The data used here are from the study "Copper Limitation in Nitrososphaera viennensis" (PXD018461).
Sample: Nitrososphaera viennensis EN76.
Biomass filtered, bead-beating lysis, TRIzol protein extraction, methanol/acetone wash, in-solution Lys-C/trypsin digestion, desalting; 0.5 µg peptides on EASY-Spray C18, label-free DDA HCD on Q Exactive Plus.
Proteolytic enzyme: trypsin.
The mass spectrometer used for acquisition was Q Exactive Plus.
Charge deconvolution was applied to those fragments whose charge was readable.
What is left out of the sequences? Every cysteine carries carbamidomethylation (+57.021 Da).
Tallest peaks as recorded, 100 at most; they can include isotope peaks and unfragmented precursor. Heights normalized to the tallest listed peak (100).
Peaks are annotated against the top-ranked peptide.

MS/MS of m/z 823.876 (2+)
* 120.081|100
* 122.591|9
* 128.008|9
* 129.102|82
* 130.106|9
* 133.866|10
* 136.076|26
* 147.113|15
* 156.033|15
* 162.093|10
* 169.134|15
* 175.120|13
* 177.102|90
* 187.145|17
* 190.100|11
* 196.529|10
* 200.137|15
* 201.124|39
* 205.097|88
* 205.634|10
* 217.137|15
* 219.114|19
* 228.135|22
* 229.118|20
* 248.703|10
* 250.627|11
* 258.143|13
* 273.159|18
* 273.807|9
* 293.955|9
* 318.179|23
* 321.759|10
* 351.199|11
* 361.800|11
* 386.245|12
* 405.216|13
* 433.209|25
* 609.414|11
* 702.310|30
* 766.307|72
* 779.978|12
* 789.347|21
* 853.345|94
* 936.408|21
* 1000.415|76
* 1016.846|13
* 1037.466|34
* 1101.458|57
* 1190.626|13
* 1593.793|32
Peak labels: 147.113 [y1 +K], 766.307 [y6], 853.345 [y7 +S], 1000.415 [y8 +F], 1101.458 [y9 +T], 205.097 [b2 +GF], 318.179 [b3 +I], 433.209 [b4 +D], 129.102 [y1-18], 258.143 [y2-18], 702.310 [y6-64], 789.347 [y7-64], 936.408 [y8-64], 1037.466 [y9-64], 177.102 [a2], 405.216 [a4], 201.124 [internal-ID-28], 229.118 [internal-ID], 120.081 [immonium F], 130.106 [y1-18 isotope]
Top hit: GFIDLTFSPMDM(+15.99)EK [0.50]; else GFIDLTFSPM(+15.99)DMEK [0.50]
The site of the modification is ambiguous.
Observed mass: 1645.737 Da